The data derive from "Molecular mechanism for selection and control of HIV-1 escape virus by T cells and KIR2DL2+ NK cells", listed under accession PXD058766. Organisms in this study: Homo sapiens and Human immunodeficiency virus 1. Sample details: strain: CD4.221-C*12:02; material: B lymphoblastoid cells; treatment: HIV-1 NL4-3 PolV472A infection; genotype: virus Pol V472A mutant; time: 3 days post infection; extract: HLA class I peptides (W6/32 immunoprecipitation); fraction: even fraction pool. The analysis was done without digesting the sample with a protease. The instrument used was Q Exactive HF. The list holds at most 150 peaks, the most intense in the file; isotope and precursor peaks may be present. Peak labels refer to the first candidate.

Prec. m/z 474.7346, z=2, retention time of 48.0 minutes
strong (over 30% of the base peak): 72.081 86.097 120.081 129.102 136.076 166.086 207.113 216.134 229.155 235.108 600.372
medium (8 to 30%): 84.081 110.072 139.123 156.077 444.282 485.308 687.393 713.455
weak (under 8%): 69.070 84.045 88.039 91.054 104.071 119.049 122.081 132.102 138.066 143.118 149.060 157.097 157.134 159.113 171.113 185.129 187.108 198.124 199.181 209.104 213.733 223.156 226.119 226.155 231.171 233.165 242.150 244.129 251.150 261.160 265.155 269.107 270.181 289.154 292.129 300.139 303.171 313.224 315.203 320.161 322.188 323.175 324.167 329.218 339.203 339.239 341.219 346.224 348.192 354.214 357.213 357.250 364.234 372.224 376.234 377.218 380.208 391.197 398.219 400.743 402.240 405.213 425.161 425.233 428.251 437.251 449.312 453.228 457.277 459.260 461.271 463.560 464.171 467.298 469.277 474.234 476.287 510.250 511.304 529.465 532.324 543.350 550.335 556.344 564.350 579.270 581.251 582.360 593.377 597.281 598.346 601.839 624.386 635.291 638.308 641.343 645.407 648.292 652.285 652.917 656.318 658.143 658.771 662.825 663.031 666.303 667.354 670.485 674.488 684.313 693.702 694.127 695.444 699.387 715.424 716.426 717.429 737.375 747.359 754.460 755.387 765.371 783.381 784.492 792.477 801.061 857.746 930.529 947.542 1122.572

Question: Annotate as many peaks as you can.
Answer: y1 (166.086); y2 (265.155); b2 (185.129); b3 (322.188); b4 (453.228); b5 (510.250); b6 (597.281); b7 (684.313); b8 (783.381); b6-H2O (579.270); b7-H2O (666.303); b8-H2O (765.371); a2 (157.134); a4 (425.233); a7 (656.318); a8 (755.387); imm(V) (72.081); imm(L/I) (86.097); imm(H) (110.072); imm(F) (120.081)

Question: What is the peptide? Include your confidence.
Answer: LAHMGSSVF
Chance of being right: 99%
Other candidates: none
Looks chimeric with: FLHILPAH, 2+, precursor 474.28. Ions: y1 (156.077); b2 (261.160); y3 (324.167); b3 (398.219); y4 (437.251); b4 (511.304); y5 (550.335); b5 (624.386); y6 (687.393); b7 (792.477)